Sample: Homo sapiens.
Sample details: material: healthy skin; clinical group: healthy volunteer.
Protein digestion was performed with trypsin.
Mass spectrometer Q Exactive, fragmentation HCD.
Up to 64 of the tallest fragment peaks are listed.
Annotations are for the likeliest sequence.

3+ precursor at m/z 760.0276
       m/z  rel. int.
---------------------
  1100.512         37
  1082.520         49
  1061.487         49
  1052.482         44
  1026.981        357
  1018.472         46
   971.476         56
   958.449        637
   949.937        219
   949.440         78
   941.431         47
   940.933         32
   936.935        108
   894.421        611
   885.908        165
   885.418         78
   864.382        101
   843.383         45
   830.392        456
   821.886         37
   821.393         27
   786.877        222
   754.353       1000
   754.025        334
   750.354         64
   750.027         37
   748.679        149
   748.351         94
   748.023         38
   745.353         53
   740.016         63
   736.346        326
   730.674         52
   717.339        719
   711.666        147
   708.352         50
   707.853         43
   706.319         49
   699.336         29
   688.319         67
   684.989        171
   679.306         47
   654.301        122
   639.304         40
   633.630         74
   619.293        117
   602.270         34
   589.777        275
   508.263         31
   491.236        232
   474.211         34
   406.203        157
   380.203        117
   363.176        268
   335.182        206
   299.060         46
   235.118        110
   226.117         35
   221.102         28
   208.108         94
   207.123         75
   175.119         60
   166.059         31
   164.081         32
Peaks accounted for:
175.119	y1 +R
406.203	y4 +SSG
679.306	y7 +SGE
864.382	y9 +GQ
589.777	y12++ +SAR
654.301	y13++ +E
786.877	y15++ +HK
830.392	y16++ +S
894.421	y17++ +Q
958.449	y18++ +Q
1026.981	y19++ +H
684.989	y19+++
717.339	y20+++ +P
736.346	y21+++ +G
226.117	b3 +AGP
363.176	b4 +H
491.236	b5 +Q
619.293	b6 +Q
706.319	b7 +S
843.383	b8 +H
971.476	b9 +K
1100.512	b10 +E
707.853	b13++ +SAR
936.935	b18++
1052.482	b21++ +SSG
821.393	y16-H2O++
821.886	y16-NH3++
885.418	y17-H2O++
885.908	y17-NH3++
949.440	y18-H2O++
949.937	y18-NH3++
1018.472	y19-NH3++
208.108	b3-H2O
474.211	b5-NH3
602.270	b6-NH3
688.319	b7-H2O
1082.520	b10-H2O
699.336	b13-NH3++
335.182	a4
754.025	precursor-H2O+++
754.353	precursor-NH3+++
207.123	internal PH-CO
235.118	internal PH
708.352	b13++ iso1
Putative peptide: AGPHQQSHKESARGQSGESSGR [0.99]
Modified residues: none
Calculated mass: 2277.0595 Da
Mass error: +0.7 ppm
Intensity explained: 87%
Protein: Filaggrin (FLG, P20930)
Observed mass: 2277.061 Da
Residues the ladder does not order: S11-R13, G14-Q15, S16-E18, S19-G21